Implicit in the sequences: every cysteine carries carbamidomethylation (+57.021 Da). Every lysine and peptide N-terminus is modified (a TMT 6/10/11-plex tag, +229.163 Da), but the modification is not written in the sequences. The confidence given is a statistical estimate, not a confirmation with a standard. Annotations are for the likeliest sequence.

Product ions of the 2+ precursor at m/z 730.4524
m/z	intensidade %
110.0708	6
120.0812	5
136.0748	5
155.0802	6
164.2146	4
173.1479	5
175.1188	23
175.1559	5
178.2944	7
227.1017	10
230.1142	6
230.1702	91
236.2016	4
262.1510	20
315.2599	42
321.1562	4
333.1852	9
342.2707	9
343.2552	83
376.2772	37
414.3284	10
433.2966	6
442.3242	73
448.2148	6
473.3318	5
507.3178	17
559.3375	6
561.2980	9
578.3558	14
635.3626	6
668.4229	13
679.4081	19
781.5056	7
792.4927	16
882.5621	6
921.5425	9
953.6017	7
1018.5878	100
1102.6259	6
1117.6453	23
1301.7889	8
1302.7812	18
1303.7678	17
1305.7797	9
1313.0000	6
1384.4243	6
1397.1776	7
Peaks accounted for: y1 at 376.2772, y2 at 507.3178, y3 at 578.3558, y4 at 679.4081, y5 at 792.4927, y6 at 921.5425, y7 at 1018.5878, y8 at 1117.6453, y8²⁺ at 559.3375, b1 at 343.2552, b2 at 442.3242, b4 at 668.4229, b5 at 781.5056, b6 at 882.5621, b7 at 953.6017, a1 at 315.2599, a2 at 414.3284, whole tag at 230.1702
Suggested sequence: IVPEITAMK
Est. probability: 0.99
Next best: none in contention
Calculated monoisotopic mass: 1458.8886 Da | Precursor error: +1.1 ppm | Source protein: DNA topoisomerase 2-beta (Top2b, Q64511) | Protein positions: 1230-1238 | Species: Mus musculus | Stretches of unproven order: none

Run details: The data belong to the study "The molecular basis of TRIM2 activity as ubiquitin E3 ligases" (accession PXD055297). The study's record names Homo sapiens and Mus musculus. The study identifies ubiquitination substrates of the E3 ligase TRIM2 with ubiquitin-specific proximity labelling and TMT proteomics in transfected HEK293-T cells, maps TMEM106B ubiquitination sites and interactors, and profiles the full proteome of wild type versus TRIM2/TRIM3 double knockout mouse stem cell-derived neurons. Sample details: method: TMT isobaric labelling, high pH reversed-phase fractionation, nanoLC-MS/MS DDA; fraction: fraction 11. Proteins were digested with trypsin. Fragmentation: HCD.